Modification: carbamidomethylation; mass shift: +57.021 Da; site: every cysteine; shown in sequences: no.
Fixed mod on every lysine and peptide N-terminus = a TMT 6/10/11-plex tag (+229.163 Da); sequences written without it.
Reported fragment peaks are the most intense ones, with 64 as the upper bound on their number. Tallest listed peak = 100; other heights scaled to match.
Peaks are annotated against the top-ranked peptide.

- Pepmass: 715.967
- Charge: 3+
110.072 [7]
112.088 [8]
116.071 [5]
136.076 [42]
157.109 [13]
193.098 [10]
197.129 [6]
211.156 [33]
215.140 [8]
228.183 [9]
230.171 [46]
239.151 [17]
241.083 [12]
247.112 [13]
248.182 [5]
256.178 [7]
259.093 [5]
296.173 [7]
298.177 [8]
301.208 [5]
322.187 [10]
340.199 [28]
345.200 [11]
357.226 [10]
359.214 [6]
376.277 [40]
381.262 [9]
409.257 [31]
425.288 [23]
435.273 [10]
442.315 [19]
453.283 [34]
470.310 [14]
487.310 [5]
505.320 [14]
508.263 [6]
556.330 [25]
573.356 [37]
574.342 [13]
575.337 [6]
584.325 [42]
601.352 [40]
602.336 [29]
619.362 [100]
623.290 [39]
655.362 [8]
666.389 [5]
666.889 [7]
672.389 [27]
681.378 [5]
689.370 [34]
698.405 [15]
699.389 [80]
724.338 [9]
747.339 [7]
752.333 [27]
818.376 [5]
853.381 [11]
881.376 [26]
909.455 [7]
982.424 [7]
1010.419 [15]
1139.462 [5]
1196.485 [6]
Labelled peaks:
- tag ion, 230.171
- Y immonium, 136.076
- y1, 376.277
- b3, 623.290
- y4-H3PO4, 689.370
- b4, 752.333
- b5, 881.376
- b6, 1010.419
- y2, 505.320
- y3-H3PO4, 574.342
- a5, 853.381
- b1, 345.200
- a4, 724.338
- a6, 982.424
- y6-H3PO4, 909.455
- b2, 508.263
- y3-H3PO4 isotope, 575.337
- b8, 1196.485
- y2-H2O, 487.310
- b7, 1139.462
Best match: DYDEEEQ[+0.9840]GYDS[+79.9663]EK
Est. probability: 99%
Mods: deamidation on Q7 and phosphorylation on S11
Molecular formula: C82[13C]8H131N16[15N]2O40P
Monoisotopic mass: 2144.8717 Da
Share of listed intensity explained: 32%
Bonds covered: 10 of 12
Measured neutral mass: 2144.879 Da

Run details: The sample was obtained from Mus musculus. Conditions of this sample: strain: C57BL/6J; material: pancreatic islets.